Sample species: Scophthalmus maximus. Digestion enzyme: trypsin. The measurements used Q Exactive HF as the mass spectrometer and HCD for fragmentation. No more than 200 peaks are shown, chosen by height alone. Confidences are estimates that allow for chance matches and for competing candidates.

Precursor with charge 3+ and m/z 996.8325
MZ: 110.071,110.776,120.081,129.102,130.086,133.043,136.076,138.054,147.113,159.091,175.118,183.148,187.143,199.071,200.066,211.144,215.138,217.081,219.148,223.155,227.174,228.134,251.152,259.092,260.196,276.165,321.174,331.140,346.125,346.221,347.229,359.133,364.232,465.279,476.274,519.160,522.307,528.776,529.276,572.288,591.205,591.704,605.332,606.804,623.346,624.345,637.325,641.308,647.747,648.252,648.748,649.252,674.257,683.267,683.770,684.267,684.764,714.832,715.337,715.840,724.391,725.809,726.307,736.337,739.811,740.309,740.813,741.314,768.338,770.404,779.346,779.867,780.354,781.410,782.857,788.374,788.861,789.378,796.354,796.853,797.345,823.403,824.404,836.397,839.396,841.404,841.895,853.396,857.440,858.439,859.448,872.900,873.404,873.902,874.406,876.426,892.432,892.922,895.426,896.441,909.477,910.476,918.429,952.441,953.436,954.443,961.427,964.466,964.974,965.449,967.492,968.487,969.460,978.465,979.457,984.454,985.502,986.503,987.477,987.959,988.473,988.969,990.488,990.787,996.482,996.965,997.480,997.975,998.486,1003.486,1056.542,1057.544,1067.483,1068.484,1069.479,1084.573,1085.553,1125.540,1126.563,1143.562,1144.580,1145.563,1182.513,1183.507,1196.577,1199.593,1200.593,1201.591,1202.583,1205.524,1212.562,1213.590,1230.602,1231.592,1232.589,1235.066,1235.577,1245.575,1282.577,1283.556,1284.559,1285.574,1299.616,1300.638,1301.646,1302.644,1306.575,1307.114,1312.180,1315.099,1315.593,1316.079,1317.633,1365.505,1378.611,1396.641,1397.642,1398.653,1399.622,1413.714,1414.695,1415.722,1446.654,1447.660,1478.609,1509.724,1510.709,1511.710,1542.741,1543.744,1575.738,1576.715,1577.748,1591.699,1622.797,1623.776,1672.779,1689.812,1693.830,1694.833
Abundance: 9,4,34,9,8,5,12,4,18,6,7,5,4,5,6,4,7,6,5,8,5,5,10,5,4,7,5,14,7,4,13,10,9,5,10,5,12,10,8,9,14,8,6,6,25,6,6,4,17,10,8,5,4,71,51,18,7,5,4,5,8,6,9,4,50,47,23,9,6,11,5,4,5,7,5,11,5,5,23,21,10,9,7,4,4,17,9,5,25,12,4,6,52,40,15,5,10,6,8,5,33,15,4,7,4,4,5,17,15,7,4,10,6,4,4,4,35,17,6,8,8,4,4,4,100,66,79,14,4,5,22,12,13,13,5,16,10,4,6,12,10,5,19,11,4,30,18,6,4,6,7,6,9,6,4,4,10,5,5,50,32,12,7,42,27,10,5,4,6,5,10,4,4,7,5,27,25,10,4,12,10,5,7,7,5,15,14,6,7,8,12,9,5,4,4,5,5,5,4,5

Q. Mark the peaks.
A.
110.071 → H immonium
120.081 → F immonium
129.102 → y_1-H2O
130.086 → y_1-NH3
147.113 → y_1
187.143 → internal IT-CO
199.071 → internal SE-H2O
215.138 → internal IT
217.081 → internal SE
223.155 → a_2
227.174 → internal II
228.134 → internal VQ
251.152 → b_2
259.092 → internal EE
260.196 → y_2
346.125 → internal SEE
346.221 → b_3-H2O
347.229 → y_3
364.232 → b_3
465.279 → b_4
476.274 → y_4
522.307 → b_5
528.776 → b_10++
529.276 → b_10++ isotope
572.288 → b_11++
605.332 → b_6-H2O
606.804 → b_12-H2O++
623.346 → b_6
624.345 → b_6 isotope
714.832 → b_14-H2O++
715.337 → b_14-H2O++ isotope
715.840 → b_14-H2O++ 2nd isotope
724.391 → b_7
770.404 → y_6
779.346 → b_15-H2O++
779.867 → b_15-NH3++
781.410 → b_8
788.374 → b_15++
836.397 → y_14++
857.440 → y_7
858.439 → y_7 isotope
859.448 → y_7 2nd isotope
892.432 → b_9-NH3
895.426 → b_17++
909.477 → b_9
910.476 → b_9 isotope
967.492 → y_8-H2O
968.487 → y_8-NH3
985.502 → y_8
986.503 → y_8 isotope
1056.542 → b_10
1057.544 → b_10 isotope
1084.573 → y_9
1126.563 → b_11-NH3
1143.562 → b_11
1199.593 → y_10
1200.593 → y_10 isotope
1201.591 → y_10 2nd isotope
1202.583 → y_10 3rd isotope
1213.590 → b_12-NH3
1230.602 → b_12
1299.616 → b_13-H2O
1300.638 → y_11
1301.646 → y_11 isotope
1302.644 → y_11 2nd isotope
1317.633 → b_13
1413.714 → y_12
1446.654 → b_14
1447.660 → b_14 isotope
1542.741 → y_13
1543.744 → y_13 isotope
1575.738 → b_15

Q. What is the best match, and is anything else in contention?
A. HIITGTTGQFSSSEELTDVQSFFESIK
Confidence: 90%

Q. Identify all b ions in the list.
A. b2, b3, b4, b5, b6, b7, b8, b9, b10, b11, b12, b13, b14, b15 and b17.